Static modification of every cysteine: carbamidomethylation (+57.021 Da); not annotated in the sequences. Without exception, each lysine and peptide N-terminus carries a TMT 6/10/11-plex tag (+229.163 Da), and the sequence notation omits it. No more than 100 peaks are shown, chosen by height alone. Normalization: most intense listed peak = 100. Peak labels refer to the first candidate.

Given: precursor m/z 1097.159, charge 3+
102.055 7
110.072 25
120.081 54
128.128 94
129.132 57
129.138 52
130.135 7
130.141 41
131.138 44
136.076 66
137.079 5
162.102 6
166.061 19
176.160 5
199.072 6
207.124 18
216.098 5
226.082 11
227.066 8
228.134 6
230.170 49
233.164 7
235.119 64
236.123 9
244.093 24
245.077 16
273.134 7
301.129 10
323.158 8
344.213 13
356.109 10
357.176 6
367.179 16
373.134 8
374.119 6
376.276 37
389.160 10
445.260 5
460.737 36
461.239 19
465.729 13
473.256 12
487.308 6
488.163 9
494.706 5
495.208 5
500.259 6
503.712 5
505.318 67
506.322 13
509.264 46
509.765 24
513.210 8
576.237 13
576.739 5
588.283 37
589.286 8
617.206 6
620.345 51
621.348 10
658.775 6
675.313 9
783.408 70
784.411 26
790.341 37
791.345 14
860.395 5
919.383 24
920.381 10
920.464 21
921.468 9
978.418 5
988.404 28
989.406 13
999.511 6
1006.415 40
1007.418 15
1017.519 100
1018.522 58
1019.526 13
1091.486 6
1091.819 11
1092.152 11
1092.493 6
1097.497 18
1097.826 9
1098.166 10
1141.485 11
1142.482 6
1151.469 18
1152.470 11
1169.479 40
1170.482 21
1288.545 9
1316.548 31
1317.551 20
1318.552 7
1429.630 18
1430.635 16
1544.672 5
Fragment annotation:
| m/z | ion |
|---|---|
| 376.276 | y1 |
| 505.318 | y2 |
| 620.345 | y3 |
| 783.408 | y4 |
| 920.464 | y5 |
| 460.737 | y5^2 |
| 1017.519 | y6 |
| 509.264 | y6^2 |
| 344.213 | b1 |
| 473.256 | b2 |
| 588.283 | b3 |
| 675.313 | b4 |
| 790.341 | b5 |
| 919.383 | b6 |
| 1006.415 | b7 |
| 1169.479 | b8 |
| 1316.548 | b9 |
| 1429.630 | b10 |
| 487.308 | y2-H2O |
| 999.511 | y6-H2O |
| 500.259 | y6-H2O^2 |
| 988.404 | b7-H2O |
| 1151.469 | b8-H2O |
| 445.260 | a2 |
| 978.418 | a7 |
| 1141.485 | a8 |
| 1288.545 | a9 |
| 1091.486 | parent-NH3^3 |
| 207.124 | internal-PH-CO |
| 216.098 | internal-NE-CO |
| 226.082 | internal-NE-H2O |
| 227.066 | internal-ED-H2O |
| 228.134 | internal-IN |
| 235.119 | internal-PH |
| 244.093 | internal-NE |
| 245.077 | internal-ED |
| 273.134 | internal-HY-CO |
| 301.129 | internal-HY |
| 356.109 | internal-EED-H2O |
| 357.176 | internal-INE |
| 373.134 | internal-NEE |
| 374.119 | internal-EED |
| 488.163 | internal-NEED |
| 513.210 | internal-PHYD |
| 102.055 | imm E |
| 110.072 | imm H |
| 120.081 | imm F |
| 136.076 | imm Y |
| 230.170 | whole tag |
| 128.128 | reporter ion |
| 129.132 | reporter ion |
| 129.138 | reporter ion |
| 130.135 | reporter ion |
| 130.141 | reporter ion |
| 131.138 | reporter ion |
| 137.079 | imm Y M+1 |
| 236.123 | internal-PH M+1 |
| 461.239 | y5^2 M+1 |
| 506.322 | y2 M+1 |
| 509.765 | y6^2 M+1 |
| 589.286 | b3 M+1 |
| 621.348 | y3 M+1 |
| 784.411 | y4 M+1 |
| 791.345 | b5 M+1 |
| 920.381 | b6 M+1 |
| 921.468 | y5 M+1 |
| 989.406 | b7-H2O M+1 |
| 1007.418 | b7 M+1 |
| 1018.522 | y6 M+1 |
| 1019.526 | y6 M+2 |
| 1091.819 | parent-NH3^3 M+1 |
| 1092.152 | parent-NH3^3 M+2 |
| 1092.493 | parent-NH3^3 M+3 |
| 1142.482 | a8 M+1 |
| 1152.470 | b8-H2O M+1 |
| 1170.482 | b8 M+1 |
| 1317.551 | b9 M+1 |
| 1318.552 | b9 M+2 |
| 1430.635 | b10 M+1 |
Candidate peptides: {"NEDSDESYFINEEDENLPHYDEK": "99%"}
Formula: C136[13C]8H207N31[15N]2O55
Share of listed intensity explained: 91%
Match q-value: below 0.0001
Precursor neutral mass: 3288.455 Da
Residues the ladder does not order: N11-L17

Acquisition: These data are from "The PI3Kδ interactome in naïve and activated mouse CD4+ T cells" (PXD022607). The origin of the sample is Mus musculus. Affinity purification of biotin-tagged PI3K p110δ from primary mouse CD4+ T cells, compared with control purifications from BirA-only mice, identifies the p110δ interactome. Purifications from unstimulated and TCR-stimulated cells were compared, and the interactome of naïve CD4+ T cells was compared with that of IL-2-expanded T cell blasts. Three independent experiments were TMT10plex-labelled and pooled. Streptavidin pull-down of p110δ-AviTag or control from lysates; in-gel trypsin digestion; TMT10plex labelling; high-pH reversed-phase fractionation; nLC-MS/MS on Q Exactive Plus with HCD. Recorded for this sample: material: CD4+ T cell blasts; extract: streptavidin affinity purification; mixed: p110δ-AviTag vs control pull-down, unstimulated vs TCR-stimulated. The digest was prepared with trypsin. Precursors were fragmented using HCD; instrument: Q Exactive Plus.